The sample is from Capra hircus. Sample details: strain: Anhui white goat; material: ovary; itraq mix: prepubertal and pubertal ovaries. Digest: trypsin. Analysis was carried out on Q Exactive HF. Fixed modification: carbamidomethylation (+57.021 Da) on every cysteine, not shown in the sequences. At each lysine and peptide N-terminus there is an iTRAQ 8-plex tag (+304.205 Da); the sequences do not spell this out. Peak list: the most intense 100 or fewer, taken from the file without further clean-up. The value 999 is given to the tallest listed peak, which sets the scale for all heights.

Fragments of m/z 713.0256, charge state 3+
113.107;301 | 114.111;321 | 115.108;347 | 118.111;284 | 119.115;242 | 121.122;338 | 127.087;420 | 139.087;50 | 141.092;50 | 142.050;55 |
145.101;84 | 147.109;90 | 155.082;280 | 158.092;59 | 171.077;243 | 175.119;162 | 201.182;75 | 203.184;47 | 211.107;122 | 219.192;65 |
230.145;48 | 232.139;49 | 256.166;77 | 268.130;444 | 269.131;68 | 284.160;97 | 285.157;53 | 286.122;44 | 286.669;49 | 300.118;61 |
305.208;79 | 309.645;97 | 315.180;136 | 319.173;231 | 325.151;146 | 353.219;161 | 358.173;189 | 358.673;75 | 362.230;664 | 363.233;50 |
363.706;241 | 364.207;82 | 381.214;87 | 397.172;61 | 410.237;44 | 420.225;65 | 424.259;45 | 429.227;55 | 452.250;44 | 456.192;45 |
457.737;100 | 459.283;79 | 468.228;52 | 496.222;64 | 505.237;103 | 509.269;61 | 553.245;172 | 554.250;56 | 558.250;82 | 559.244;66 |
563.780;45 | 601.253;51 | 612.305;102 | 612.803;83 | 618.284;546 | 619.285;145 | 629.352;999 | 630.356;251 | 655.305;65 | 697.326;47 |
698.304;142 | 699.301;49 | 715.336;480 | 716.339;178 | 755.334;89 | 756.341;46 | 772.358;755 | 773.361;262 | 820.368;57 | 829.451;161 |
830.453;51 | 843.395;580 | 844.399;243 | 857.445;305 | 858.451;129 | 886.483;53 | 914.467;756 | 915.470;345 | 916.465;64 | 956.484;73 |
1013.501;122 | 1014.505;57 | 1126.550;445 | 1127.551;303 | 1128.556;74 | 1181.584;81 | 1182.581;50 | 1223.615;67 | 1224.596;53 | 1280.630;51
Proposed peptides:
1. GPP[Oxidation]GPMGPP[Oxidation]GLAGPP[Oxidation]GESGR | 90%
Modifications: oxidation on P3, oxidation on P9 and oxidation on P15
Calculated monoisotopic mass: 2136.0577 Da
Precursor error: -1.3 ppm
Cleavages seen: 16 of 19
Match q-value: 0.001
Observed mass: 2136.055 Da
Order not shown by the fragments: P3-G4, P5-M6, G16-E17
Fragment annotation: 113.107 reporter ion, 114.111 reporter ion, 115.108 reporter ion, 118.111 reporter ion, 119.115 reporter ion, 121.122 reporter ion, 127.087 GP-CO internal, 155.082 GP internal, 158.092 y1-NH3+, 171.077 P[Oxidation]G internal, 175.119 y1+, 211.107 PP[Oxidation] internal, 232.139 y2+, 268.130 PP[Oxidation]G internal, 269.131 PP[Oxidation]G internal M+1, 284.160 P[Oxidation]GL internal, 286.122 GPM internal, 300.118 P[Oxidation]GE internal, 309.645 y6++, 319.173 y3+, 325.151 GPP[Oxidation]G internal, 358.173 y7++, 358.673 y7++ M+1, 362.230 b1+, 363.233 b1+ M+1, 381.214 PP[Oxidation]GL internal, 397.172 PP[Oxidation]GE internal, 452.250 PP[Oxidation]GLA internal, 456.192 P[Oxidation]GPMG internal, 459.283 b2+, 496.222 PP[Oxidation]GPM internal, 505.237 y5+, 509.269 PP[Oxidation]GLAG internal, 553.245 PP[Oxidation]GPMG internal, 554.250 PP[Oxidation]GPMG internal M+1, 563.780 y12++, 601.253 y6-NH3+, 612.305 y13++, 612.803 y13++ M+1, 618.284 y6+, 619.285 y6+ M+1, 629.352 b4+, 630.356 b4+ M+1, 697.326 y7-H2O+, 698.304 y7-NH3+, 699.301 y7-NH3+ M+1, 715.336 y7+, 716.339 y7+ M+1, 755.334 y8-NH3+, 756.341 y8-NH3+ M+1, 772.358 y8+, 773.361 y8+ M+1, 829.451 a6+, 830.453 a6+ M+1, 843.395 y9+, 844.399 y9+ M+1, 857.445 b6+, 858.451 b6+ M+1, 914.467 b7+, 915.470 b7+ M+1, 916.465 b7+ M+2, 956.484 y10+, 1013.501 y11+, 1014.505 y11+ M+1, 1126.550 y12+, 1127.551 y12+ M+1, 1128.556 y12+ M+2, 1181.584 b10+, 1182.581 b10+ M+1, 1223.615 y13+, 1280.630 y14+